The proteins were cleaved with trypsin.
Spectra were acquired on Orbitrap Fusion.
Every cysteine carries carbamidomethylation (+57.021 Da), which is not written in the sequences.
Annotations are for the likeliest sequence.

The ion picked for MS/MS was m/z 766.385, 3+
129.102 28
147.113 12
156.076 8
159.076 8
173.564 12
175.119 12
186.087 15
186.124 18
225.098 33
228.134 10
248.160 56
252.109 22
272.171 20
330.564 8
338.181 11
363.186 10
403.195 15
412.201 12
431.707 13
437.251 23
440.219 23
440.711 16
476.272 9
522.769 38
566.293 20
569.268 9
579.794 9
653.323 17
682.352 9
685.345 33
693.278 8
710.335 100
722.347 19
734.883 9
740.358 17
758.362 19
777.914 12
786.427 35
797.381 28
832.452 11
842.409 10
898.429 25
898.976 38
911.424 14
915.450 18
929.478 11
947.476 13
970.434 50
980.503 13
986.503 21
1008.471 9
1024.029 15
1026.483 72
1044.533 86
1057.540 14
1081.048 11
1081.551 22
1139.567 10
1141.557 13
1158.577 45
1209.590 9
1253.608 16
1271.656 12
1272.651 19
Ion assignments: 147.11 y1 | 248.16 y2 | 363.19 y3 | 476.27 y4 | 832.45 y7 | 947.48 y8 | 1044.53 y9 | 522.77 y9^2 | 1158.58 y10 | 579.79 y10^2 | 1271.66 y11 | 225.10 b2 | 338.18 b3 | 437.25 b4 | 566.29 b5 | 653.32 b6 | 740.36 b7 | 898.43 b9 | 1026.48 b10 | 1139.57 b11 | 1253.61 b12 | 129.10 y1-H2O | 1141.56 y10-NH3 | 722.35 b7-H2O | 412.20 b8-H2O^2 | 440.71 b9-H2O^2 | 1008.47 b10-H2O | 159.08 int. TG | 186.09 int. GQ | 228.13 int. IN | 569.27 int. PDNNK | 682.35 int. PDNNKI | 1272.65 y11+i
Assignment: HSLVESSTGQINPDNNKIDTK [secure]
Modified residues: none
Molecular formula: C95H157N29O37
Measured neutral mass: 2296.133 Da
Stretches of unproven order: H1-S2, T8-G9, N15-K17